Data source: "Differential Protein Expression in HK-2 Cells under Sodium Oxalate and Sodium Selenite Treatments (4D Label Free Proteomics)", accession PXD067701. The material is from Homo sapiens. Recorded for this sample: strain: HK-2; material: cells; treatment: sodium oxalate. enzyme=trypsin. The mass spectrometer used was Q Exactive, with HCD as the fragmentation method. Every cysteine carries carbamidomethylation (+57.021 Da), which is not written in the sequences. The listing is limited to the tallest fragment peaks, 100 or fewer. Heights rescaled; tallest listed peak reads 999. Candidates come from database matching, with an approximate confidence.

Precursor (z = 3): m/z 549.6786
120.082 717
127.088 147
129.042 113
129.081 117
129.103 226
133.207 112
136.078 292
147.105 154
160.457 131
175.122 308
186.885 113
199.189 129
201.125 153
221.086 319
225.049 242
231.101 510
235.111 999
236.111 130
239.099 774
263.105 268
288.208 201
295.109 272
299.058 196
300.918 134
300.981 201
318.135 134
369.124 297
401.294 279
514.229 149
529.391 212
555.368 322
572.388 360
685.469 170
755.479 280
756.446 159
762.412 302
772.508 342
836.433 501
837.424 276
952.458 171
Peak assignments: 175.12: y1 | 288.21: y2 | 401.29: y3 | 572.39: y4 | 685.47: y5 | 772.51: y6 | 762.41: b7 | 555.37: y4-NH3 | 755.48: y6-NH3
Best match: TPLHEIALSIK[Carbamyl]LLR, probable
Modifications: carbamylation on K11
Formula: C75H131N21O20
Theoretical neutral mass: 1645.9879 Da
Mass error: +15.8 ppm
Bonds covered: 7 of 13
Order not fixed by the main ion series: T1-A7